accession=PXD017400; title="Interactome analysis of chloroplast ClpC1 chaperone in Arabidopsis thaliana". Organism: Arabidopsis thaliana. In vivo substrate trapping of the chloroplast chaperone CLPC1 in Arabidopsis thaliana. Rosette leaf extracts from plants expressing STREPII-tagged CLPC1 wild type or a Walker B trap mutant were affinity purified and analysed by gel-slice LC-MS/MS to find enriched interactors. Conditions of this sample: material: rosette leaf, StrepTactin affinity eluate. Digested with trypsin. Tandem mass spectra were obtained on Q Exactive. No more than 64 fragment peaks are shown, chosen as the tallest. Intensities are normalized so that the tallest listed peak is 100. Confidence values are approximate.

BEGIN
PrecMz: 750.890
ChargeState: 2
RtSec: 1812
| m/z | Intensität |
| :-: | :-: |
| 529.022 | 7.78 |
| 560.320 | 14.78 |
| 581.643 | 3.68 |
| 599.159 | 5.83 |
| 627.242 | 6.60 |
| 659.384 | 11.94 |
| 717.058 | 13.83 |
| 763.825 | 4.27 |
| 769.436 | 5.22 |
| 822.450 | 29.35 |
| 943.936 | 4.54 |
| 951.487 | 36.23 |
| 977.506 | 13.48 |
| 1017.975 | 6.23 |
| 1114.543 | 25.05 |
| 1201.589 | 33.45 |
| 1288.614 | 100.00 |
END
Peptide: VLSSYEYVSQGLR
Estimated probability: 0.99
Modifications: none
Molecular formula: C67H105N17O22
Backbone bonds with an ion: 7 of 12
Observed mass: 1499.765 Da
Cleavage: one end was not made by the enzyme
Fragment assignments: 560.320 = y5, 659.384 = y6, 822.450 = y7, 951.487 = y8, 1114.543 = y9, 1201.589 = y10, 1288.614 = y11